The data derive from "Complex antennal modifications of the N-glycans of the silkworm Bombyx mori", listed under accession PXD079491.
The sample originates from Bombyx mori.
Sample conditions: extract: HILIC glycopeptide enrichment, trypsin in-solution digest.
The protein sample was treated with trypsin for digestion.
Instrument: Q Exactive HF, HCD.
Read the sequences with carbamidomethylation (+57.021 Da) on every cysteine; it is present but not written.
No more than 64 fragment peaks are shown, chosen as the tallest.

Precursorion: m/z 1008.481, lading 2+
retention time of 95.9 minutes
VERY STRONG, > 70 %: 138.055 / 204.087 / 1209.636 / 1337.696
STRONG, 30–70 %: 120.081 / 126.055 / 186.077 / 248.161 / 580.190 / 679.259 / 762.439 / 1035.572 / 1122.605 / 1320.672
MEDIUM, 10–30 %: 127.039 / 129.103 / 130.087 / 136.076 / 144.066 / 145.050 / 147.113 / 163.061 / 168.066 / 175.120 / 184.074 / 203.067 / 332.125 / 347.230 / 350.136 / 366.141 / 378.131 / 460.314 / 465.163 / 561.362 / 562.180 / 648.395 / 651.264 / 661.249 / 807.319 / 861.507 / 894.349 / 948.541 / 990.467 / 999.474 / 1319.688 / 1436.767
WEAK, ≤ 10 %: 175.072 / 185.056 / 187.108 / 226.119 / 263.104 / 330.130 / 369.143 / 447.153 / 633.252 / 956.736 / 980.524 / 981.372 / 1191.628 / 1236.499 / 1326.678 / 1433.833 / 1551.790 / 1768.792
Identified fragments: 147.11: y1 +K, 248.16: y2 +T, 347.23: y3 +V, 460.31: y4 +L, 561.36: y5 +T, 648.40: y6 +S, 762.44: y7 +N, 861.51: y8 +V, 948.54: y9 +S, 1035.57: y10 +S, 1122.61: y11 +S, 1209.64: y12 +S, 1337.70: y13 +Q, 1436.77: y14 +V, 1551.79: y15 +D, 203.07: b2 +DS, 350.14: b3 +F, 465.16: b4 +D, 580.19: b5 +D, 679.26: b6 +V, 807.32: b7 +Q, 894.35: b8 +S, 1768.79: b17, 129.10: y1-H2O, 130.09: y1-NH3, 1191.63: y12-H2O, 1319.69: y13-H2O, 1320.67: y13-NH3, 185.06: b2-H2O, 332.13: b3-H2O, 447.15: b4-H2O, 562.18: b5-H2O, 661.25: b6-H2O, 1236.50: b12-H2O, 175.07: a2, 651.26: a6, 999.47: p-H2O²⁺, 187.11: int(SV), 263.10: int(FD), 330.13: int(DDV), 378.13: int(FDD), 120.08: Imm-F
Potential peptides:
1. DSFDDVQSSSSVNSTLVTK	99%
Modifications: none | Elemental formula: C83H134N22O36 | Monoisotopic mass: 2014.9331 Da | Backbone bonds with an ion: 17 of 18 | Measured neutral mass: 2014.947 Da